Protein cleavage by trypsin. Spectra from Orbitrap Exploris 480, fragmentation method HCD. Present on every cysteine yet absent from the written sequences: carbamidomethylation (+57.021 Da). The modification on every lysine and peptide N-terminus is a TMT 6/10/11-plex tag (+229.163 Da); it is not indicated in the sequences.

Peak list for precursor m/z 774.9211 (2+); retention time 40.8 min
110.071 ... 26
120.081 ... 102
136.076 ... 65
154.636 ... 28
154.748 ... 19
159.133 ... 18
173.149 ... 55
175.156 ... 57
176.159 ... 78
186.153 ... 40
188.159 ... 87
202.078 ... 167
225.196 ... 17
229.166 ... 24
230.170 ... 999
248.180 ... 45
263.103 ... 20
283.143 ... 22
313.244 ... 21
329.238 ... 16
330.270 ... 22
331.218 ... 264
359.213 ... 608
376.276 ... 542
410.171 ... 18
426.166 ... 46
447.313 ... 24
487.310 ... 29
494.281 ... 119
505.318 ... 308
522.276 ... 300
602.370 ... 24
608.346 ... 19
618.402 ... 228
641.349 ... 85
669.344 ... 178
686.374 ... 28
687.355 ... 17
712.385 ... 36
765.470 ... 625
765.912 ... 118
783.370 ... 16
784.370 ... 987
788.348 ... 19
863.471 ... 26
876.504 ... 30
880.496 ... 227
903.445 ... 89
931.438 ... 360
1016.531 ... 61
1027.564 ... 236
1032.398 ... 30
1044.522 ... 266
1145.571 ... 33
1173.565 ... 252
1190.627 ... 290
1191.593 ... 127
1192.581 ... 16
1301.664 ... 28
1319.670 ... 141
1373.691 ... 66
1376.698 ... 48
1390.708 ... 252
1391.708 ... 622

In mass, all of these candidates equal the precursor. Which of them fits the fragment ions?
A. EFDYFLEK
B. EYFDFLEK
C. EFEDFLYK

Choice B, EYFDFLEK.

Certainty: very high, 99%
Matched peaks: 230.170 -> whole tag, 784.370 -> b4, 765.470 -> y4, 359.213 -> b1, 376.276 -> y1, 931.438 -> b5, 505.318 -> y2, 522.276 -> b2, 1190.627 -> y7, 1044.522 -> b6, 331.218 -> a1, 1173.565 -> b7, 1027.564 -> y6, 618.402 -> y3, 880.496 -> y5, 669.344 -> b3, 494.281 -> a2, 765.912 -> p-H2O^2+, 120.081 -> imm. F, 903.445 -> a5, 641.349 -> a3, 136.076 -> imm. Y, 1016.531 -> a6, 426.166 -> int(YFD), 1145.571 -> a7, 487.310 -> y2-H2O, 863.471 -> y5-NH3, 263.103 -> int(FD), 410.171 -> int(FDF)